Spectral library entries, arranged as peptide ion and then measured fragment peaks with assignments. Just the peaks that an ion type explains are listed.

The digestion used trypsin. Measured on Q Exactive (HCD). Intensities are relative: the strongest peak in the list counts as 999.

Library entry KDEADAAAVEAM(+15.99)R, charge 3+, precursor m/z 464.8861
(102.055 | 144) <imm(E)>
(158.092 | 80) <y1-17>
(175.119 | 382) <y1>
(244.129 | 77) <b2>
(311.155 | 89) <y5^2>
(329.192 | 309) <y3-64>
(393.192 | 405) <y3>
(444.208 | 94) <b4>
(458.236 | 735) <y4-64>
(504.223 | 79) <y4-18>
(522.234 | 999) <y4>
(557.305 | 380) <y5-64>
(559.234 | 265) <b5>
(612.263 | 86) <b6-18>
(621.303 | 374) <y5>
(628.342 | 315) <y6-64>
(630.270 | 477) <b6>
(683.296 | 108) <b7-18>
(692.340 | 189) <y6>
(701.307 | 589) <b7>
(754.335 | 76) <b8-18>
(772.346 | 589) <b8>
Match confidence: 0.99

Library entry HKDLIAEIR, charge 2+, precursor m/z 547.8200
(84.081 | 147) <imm(K-17)>
(86.097 | 343) <imm(L/I)>
(102.055 | 435) <imm(E)>
(110.072 | 999) <imm(H)>
(175.119 | 160) <y1>
(215.139 | 215) <int EI-28>
(243.133 | 121) <int EI>
(248.150 | 158) <b2-18>
(266.161 | 266) <b2>
(288.203 | 259) <y2>
(381.189 | 73) <b3>
(479.289 | 173) <y8^2>
(488.285 | 76) <y4>
(494.277 | 26) <b4>
(538.812 | 79) <precursor-18^2>
(579.356 | 29) <a5>
(601.366 | 112) <y5>
(607.355 | 28) <b5>
(714.450 | 172) <y6>
(807.431 | 36) <b7>
(808.447 | 22) <b7+i>
(829.478 | 753) <y7>
(957.576 | 193) <y8>
Match confidence: 0.99

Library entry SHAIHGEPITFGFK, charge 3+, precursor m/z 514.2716
(110.072 | 839) <imm(H)>
(120.081 | 805) <imm(F)>
(129.102 | 729) <y1-18>
(130.086 | 999) <y1-17>
(147.113 | 708) <y1>
(225.098 | 677) <b2>
(266.112 | 201) <int GEP-18>
(273.642 | 446) <b5^2>
(284.124 | 187) <int GEP>
(294.180 | 192) <y2>
(296.135 | 469) <b3>
(302.153 | 382) <b6^2>
(322.188 | 225) <int HAI>
(351.202 | 263) <y3>
(366.675 | 431) <b7^2>
(405.231 | 378) <y7^2>
(409.218 | 251) <b4>
(415.201 | 365) <b8^2>
(498.273 | 212) <y4>
(566.794 | 230) <y10^2>
(599.318 | 619) <y5>
(712.405 | 202) <y6>
(732.341 | 316) <b7>
(809.455 | 789) <y7>
(995.520 | 187) <y9>
Match confidence: 0.90

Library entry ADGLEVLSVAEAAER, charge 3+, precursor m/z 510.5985
(143.118 | 126) <int GL-28>
(159.076 | 106) <a2>
(159.113 | 139) <int SV-28>
(171.113 | 112) <int GL>
(173.092 | 120) <int AE-28>
(175.119 | 285) <y1>
(183.113 | 54) <int LS-18>
(187.071 | 136) <b2>
(187.107 | 75) <int SV>
(201.087 | 188) <int AE>
(201.123 | 73) <int LS>
(229.118 | 70) <int EV>
(240.134 | 44) <int SVA-18>
(243.134 | 36) <int LE>
(244.092 | 106) <b3>
(258.145 | 60) <int SVA>
(272.123 | 53) <int AEA>
(286.138 | 48) <int DGL>
(287.133 | 42) <y2-17>
(300.156 | 132) <int GLE>
(304.162 | 105) <y2>
(329.182 | 70) <a4>
(342.202 | 39) <int LEV>
(357.178 | 42) <b4>
(375.198 | 309) <y3>
(399.224 | 74) <int GLEV>
(415.181 | 75) <int DGLE>
(429.210 | 38) <y4-17>
(446.235 | 696) <y4>
(468.208 | 35) <b5-18>
(567.272 | 47) <b6-18>
(575.277 | 674) <y5>
(585.287 | 136) <b6>
(646.315 | 999) <y6>
(698.369 | 47) <b7>
(745.382 | 177) <y7>
(767.393 | 122) <b8-18>
(785.397 | 34) <b8>
(832.415 | 356) <y8>
(945.496 | 88) <y9>
Match confidence: 0.99

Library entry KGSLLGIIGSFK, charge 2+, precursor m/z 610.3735
(86.097 | 999) <imm(L/I)>
(120.081 | 220) <imm(F)>
(129.102 | 278) <y1-18>
(130.086 | 70) <y1-17>
(147.113 | 93) <y1>
(169.097 | 35) <b2-17>
(186.124 | 32) <b2>
(294.181 | 43) <y2>
(386.241 | 28) <b4>
(438.235 | 60) <y4>
(471.333 | 33) <a5>
(499.322 | 30) <b5>
(551.321 | 47) <y5>
(601.370 | 71) <precursor-18^2>
(601.866 | 101) <precursor-17^2>
(669.431 | 38) <b7>
(721.424 | 138) <y7>
(834.519 | 60) <y8>
(1034.637 | 30) <y10>
(1091.647 | 100) <y11>
Match confidence: 0.99